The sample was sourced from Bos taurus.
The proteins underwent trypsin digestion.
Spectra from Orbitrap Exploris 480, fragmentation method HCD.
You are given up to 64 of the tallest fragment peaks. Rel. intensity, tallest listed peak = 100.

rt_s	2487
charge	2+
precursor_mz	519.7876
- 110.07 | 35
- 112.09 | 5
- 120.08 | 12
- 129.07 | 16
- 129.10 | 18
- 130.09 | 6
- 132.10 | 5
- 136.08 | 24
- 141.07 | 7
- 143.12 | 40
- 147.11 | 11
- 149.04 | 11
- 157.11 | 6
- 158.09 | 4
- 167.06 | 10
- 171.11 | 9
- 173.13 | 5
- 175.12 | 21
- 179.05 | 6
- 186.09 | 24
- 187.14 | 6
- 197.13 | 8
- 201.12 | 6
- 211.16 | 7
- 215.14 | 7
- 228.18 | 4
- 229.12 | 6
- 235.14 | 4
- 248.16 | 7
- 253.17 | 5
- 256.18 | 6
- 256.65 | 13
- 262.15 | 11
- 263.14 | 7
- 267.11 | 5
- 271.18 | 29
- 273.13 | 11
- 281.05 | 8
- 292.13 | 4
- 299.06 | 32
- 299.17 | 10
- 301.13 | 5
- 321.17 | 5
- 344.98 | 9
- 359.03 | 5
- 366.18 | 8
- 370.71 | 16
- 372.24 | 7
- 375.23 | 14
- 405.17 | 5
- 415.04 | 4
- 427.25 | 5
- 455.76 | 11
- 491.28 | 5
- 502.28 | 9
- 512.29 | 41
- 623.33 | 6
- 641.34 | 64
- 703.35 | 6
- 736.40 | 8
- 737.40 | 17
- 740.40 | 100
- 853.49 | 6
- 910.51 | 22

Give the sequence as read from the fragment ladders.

The neutral mass calculated from the precursor m/z 519.7876 and charge 2+ is 1037.561 Da.

Starting from water plus a proton (19.018), the y series reads from the C-terminus:
y1 175.12: +156.10 = R
y2 262.15: +87.03 = S
y3 375.23: +113.08 = L/I
y4 512.29: +137.06 = H
y5 641.34: +129.05 = E
y6 740.40: +99.06 = V
y7 853.49: +113.09 = L/I
y8 910.51: +57.02 = G
MH+ minus the last y ion: 128.06 = a gap consistent with Q, or A + G

The b series goes from the N-terminus, and its starting value is a proton (1.007):
b(n) 129.07: +128.06 = a gap consistent with Q, or A + G
b(n) 186.09: +57.02 = G
b(n) 299.17: +113.08 = L/I

These singly charged ions give only part of the sequence: (128.06 Da)GLVEHLSR. L stands for leucine or isoleucine, which have the same mass.

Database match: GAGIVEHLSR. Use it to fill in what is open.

128.06 Da is GA, whose residues add up to 128.059.
Peptide mass: 1037.562 Da (calculated).

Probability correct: 99%
Peaks accounted for:
y6 740.40
y5 641.34
y4 512.29
internal GI-CO 143.12
immonium H 110.07
a4 271.18
b3 186.09
y8 910.51
y1 175.12
y6++ 370.71
b2 129.07
y3 375.23
y8++ 455.76
y2 262.15
b4 299.17
internal GI 171.11
internal VEH 366.18
y7 853.49
y5-H2O 623.33
internal LS 201.12
y1-H2O 157.11
internal VE 229.12
internal LS-CO 173.13
immonium R-NH3 112.09
y9++ 491.28
internal EH 267.11
y7++ 427.25
y5++ 321.17
a3 158.09